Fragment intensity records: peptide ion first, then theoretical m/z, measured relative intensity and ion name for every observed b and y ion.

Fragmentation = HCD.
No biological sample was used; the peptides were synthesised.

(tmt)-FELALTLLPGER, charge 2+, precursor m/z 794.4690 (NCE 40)
1. 175.119=380 y1
2. 377.239=599 b1
3. 458.236=360 y4
4. 506.281=829 b2
5. 619.365=569 b3
6. 690.402=999 b4
7. 785.452=310 y7
8. 803.486=679 b5
9. 898.536=240 y8
10. 904.534=360 b6
11. 969.573=240 y9
12. 1017.618=110 b7
13. 1082.657=250 y10
14. 1211.699=190 y11

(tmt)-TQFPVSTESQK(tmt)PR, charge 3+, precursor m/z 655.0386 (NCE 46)
1. 175.119=150 y1
2. 272.172=220 y2
3. 331.218=320 b1
4. 422.764=80 y5++
5. 459.276=999 b2
6. 537.809=20 y7++
7. 581.325=30 y8++
8. 606.345=789 b3
9. 629.430=50 y3
10. 630.859=10 y9++
11. 679.385=90 y10++
12. 703.398=50 b4
13. 752.920=10 y11++
14. 757.488=30 y4
15. 802.466=80 b5
16. 844.520=140 y5
17. 846.472=10 b11++
18. 889.498=40 b6
19. 973.563=60 y6
20. 990.546=20 b7
21. 1074.610=60 y7
22. 1119.588=20 b8
23. 1161.642=150 y8
24. 1260.711=60 y9
25. 1357.764=180 y10
26. 1504.832=20 y11

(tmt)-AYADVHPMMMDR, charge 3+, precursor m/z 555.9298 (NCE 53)
1. 175.119=859 y1
2. 290.146=70 y2
3. 301.207=889 b1
4. 421.186=60 y3
5. 464.271=480 b2
6. 535.308=250 b3
7. 552.227=100 y4
8. 650.335=999 b4
9. 683.267=90 y5
10. 749.403=40 b5
11. 780.320=100 y6

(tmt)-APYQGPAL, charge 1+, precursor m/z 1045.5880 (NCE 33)
1. 203.139=10 y2
2. 300.192=170 y3
3. 301.207=999 b1
4. 357.213=130 y4
5. 398.260=150 b2
6. 485.272=130 y5
7. 561.323=430 b3
8. 648.335=40 y6
9. 689.382=749 b4
10. 745.388=559 y7
11. 746.403=440 b5
12. 843.456=30 b6
13. 914.493=130 b7

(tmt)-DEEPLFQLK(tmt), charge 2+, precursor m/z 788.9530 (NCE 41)
1. 345.197=639 b1
2. 376.276=669 y1
3. 474.240=719 b2
4. 489.360=440 y2
5. 603.282=999 b3
6. 617.418=290 y3
7. 700.335=310 b4
8. 764.487=300 y4
9. 813.419=450 b5
10. 877.571=70 y5
11. 960.488=260 b6
12. 974.624=380 y6
13. 1088.546=230 b7
14. 1103.666=50 y7
15. 1201.630=50 b8
16. 1232.709=50 y8

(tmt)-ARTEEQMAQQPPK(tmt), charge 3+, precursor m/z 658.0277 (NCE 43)
1. 229.158=20 b2++
2. 237.168=110 y2++
3. 285.694=130 y3++
4. 301.207=10 b1
5. 344.203=60 b4++
6. 376.276=779 y1
7. 408.724=250 b5++
8. 457.308=20 b2
9. 472.754=500 b6++
10. 473.328=999 y2
11. 538.274=310 b7++
12. 570.381=549 y3
13. 573.792=310 b8++
14. 637.822=230 b9++
15. 687.399=50 b4
16. 698.440=10 y4
17. 701.851=60 b10++
18. 816.441=110 b5
19. 944.500=110 b6
20. 1075.540=70 b7
21. 1146.578=80 b8
22. 1274.636=40 b9
23. 1402.695=10 b10

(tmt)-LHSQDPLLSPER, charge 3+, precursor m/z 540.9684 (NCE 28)
1. 175.119=100 y1
2. 240.660=33 b2++
3. 348.206=100 b4++
4. 401.214=100 y3
5. 405.719=999 b5++
6. 454.245=233 b6++
7. 480.313=133 b2
8. 488.246=333 y4
9. 510.787=233 b7++
10. 567.345=100 b3
11. 601.330=400 y5
12. 695.404=67 b4
13. 714.414=100 y6
14. 810.431=266 b5
15. 811.467=500 y7
16. 926.494=67 y8

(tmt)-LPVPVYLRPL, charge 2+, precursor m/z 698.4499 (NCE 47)
1. 229.155=440 y2
2. 343.254=999 b1
3. 385.256=100 y3
4. 440.307=220 b2
5. 498.340=60 y4
6. 539.375=529 b3
7. 636.428=30 b4
8. 661.403=90 y5
9. 735.497=110 b5
10. 760.472=40 y6
11. 857.524=150 y7
12. 898.560=30 b6
13. 956.593=20 y8
14. 1011.644=10 b7
15. 1053.646=220 y9
16. 1167.745=20 b8

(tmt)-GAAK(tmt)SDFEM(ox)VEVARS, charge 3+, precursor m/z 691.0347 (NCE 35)
1. 120.081=10 imm. F
2. 262.151=20 y2
3. 287.192=40 b1
4. 333.188=30 y3
5. 358.229=50 b2
6. 393.766=50 b4++
7. 429.266=30 b3
8. 432.257=160 y4
9. 437.282=40 b5++
10. 494.795=999 b6++
11. 561.299=40 y5
12. 568.329=110 b7++
13. 632.851=290 b8++
14. 660.367=90 y6
15. 706.368=130 b9++
16. 755.902=50 b10++
17. 807.403=20 y7
18. 820.424=80 b11++
19. 869.958=10 b12++
20. 905.477=30 b13++
21. 1083.514=60 y9

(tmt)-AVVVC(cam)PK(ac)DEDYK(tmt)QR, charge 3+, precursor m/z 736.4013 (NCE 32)
1. 175.119=250 y1
2. 301.207=430 b1
3. 303.178=50 y2
4. 330.721=30 y3++
5. 400.276=529 b2
6. 412.253=999 y4++
7. 469.766=190 y5++
8. 499.344=699 b3
9. 534.288=719 y6++
10. 591.801=40 y7++
11. 598.413=609 b4
12. 660.435=40 y3
13. 676.854=30 y8++
14. 725.380=380 y9++
15. 758.443=480 b5
16. 805.396=220 y10++
17. 823.499=160 y4
18. 854.930=130 y11++
19. 904.464=180 y12++
20. 938.526=50 y5
21. 953.013=40 b12++
22. 953.998=140 y13++
23. 1017.043=110 b13++
24. 1067.568=80 y6
25. 1140.628=130 b8
26. 1182.595=90 y7
27. 1352.701=30 y8
28. 1384.698=70 b10
29. 1449.754=140 y9
30. 1609.784=50 y10

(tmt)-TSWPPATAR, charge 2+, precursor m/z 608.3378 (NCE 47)
1. 175.119=949 y1
2. 246.156=150 y2
3. 258.150=20 y5++
4. 331.218=500 b1
5. 347.204=90 y3
6. 399.716=10 y7++
7. 418.250=999 b2
8. 515.294=200 y5
9. 604.329=829 b3
10. 612.346=490 y6
11. 701.382=20 b4
12. 798.426=50 y7
13. 869.472=20 b6
14. 885.458=70 y8
15. 970.520=10 b7

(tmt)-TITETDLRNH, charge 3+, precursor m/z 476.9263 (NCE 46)
1. 156.077=420 y1
2. 270.120=90 y2
3. 270.156=50 y4++
4. 331.218=999 b1
5. 426.221=70 y3
6. 444.302=549 b2
7. 539.305=260 y4
8. 545.350=230 b3
9. 654.332=70 y5
10. 674.392=90 b4
11. 755.379=40 y6
12. 884.422=20 y7
13. 890.467=60 b6
14. 985.470=10 y8

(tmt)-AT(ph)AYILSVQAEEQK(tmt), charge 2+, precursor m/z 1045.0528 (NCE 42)
1. 301.207=919 b1
2. 376.276=999 y1
3. 482.221=160 b2
4. 504.334=709 y2
5. 553.258=90 b3
6. 574.311=20 y8++
7. 633.377=480 y3
8. 716.322=180 b4
9. 762.419=280 y4
10. 829.406=90 b5
11. 833.457=360 y5
12. 942.490=30 b6
13. 961.515=170 y6
14. 1060.584=90 y7
15. 1147.616=160 y8
16. 1260.700=100 y9
17. 1373.784=40 y10

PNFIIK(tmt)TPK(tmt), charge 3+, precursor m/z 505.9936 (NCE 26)
1. 212.103=420 b2
2. 359.171=430 b3
3. 376.276=100 y1
4. 466.321=659 y4++
5. 471.802=240 b6++
6. 472.255=150 b4
7. 473.328=709 y2
8. 522.326=330 b7++
9. 522.863=999 y5++
10. 574.376=270 y3
11. 579.405=579 y6++
12. 585.340=100 b5
13. 652.939=869 y7++
14. 709.960=460 y8++